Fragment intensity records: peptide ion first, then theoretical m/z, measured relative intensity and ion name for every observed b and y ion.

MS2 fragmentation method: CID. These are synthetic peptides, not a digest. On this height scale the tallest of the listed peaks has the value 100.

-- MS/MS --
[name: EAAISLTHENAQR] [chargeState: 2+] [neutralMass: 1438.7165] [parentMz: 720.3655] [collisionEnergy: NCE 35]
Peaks
272.1241 12 <b3+>
303.1775 4 <y2+>
374.2146 6 <y3+>
377.6832 2 <y6++>
385.2082 5 <b4+>
428.2070 5 <y7++>
472.2402 6 <b5+>
484.7491 6 <y8++>
488.2576 29 <y4+>
528.2651 38 <y9++>
585.3243 40 <b6+>
617.3002 36 <y5+>
620.3256 36 <y11++>
655.8442 16 <y12++>
686.3719 5 <b7+>
754.3591 73 <y6+>
823.4308 8 <b8+>
855.4067 95 <y7+>
952.4734 15 <b9+>
968.4908 39 <y8+>
1055.5228 100 <y9+>
1066.5164 4 <b10+>
1137.5535 5 <b11+>
1168.6069 7 <y10+>
1239.6440 2 <y11+>
1265.6121 8 <b12+>

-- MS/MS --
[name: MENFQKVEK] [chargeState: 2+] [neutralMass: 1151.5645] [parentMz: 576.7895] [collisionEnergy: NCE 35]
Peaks
261.0904 39 <b2+>
375.2238 4 <y3+>
389.6812 27 <b6++>
446.7480 8 <y7++>
503.3188 2 <y4+>
511.2693 13 <y8++>
522.2017 5 <b4+>
778.4457 3 <y6+>
877.4236 2 <b7+>
892.4887 100 <y7+>
1006.4662 21 <b8+>
1021.5313 18 <y8+>

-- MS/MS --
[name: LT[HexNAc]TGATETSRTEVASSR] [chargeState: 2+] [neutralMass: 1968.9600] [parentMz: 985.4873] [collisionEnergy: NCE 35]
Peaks
349.1830 6 <y3+>
420.2201 16 <y4+>
519.2885 100 <y5+>
547.2834 33 <y10++>
611.8047 19 <y11++>
647.3246 3 <b5+>
648.3311 17 <y6+>
661.8253 19 <b11++>
662.3286 18 <y12++>
726.3466 9 <b12++>
749.3788 50 <y7+>
775.8809 3 <b13++>
776.8817 21 <y15++>
811.3994 6 <b14++>
854.9154 7 <b15++>
877.4149 10 <b7+>
898.4315 19 <b16++>
905.4799 15 <y8+>
928.9453 15 <y16++>
978.4626 8 <b8+>
1065.4946 4 <b9+>
1093.5596 28 <y10+>
1221.5957 11 <b10+>
1222.6022 4 <y11+>
1322.6434 5 <b11+>
1323.6499 8 <y12+>
1451.7085 60 <y14+>
1550.7544 3 <b13+>
1552.7561 4 <y15+>
1621.7915 4 <b14+>
1795.8556 19 <b16+>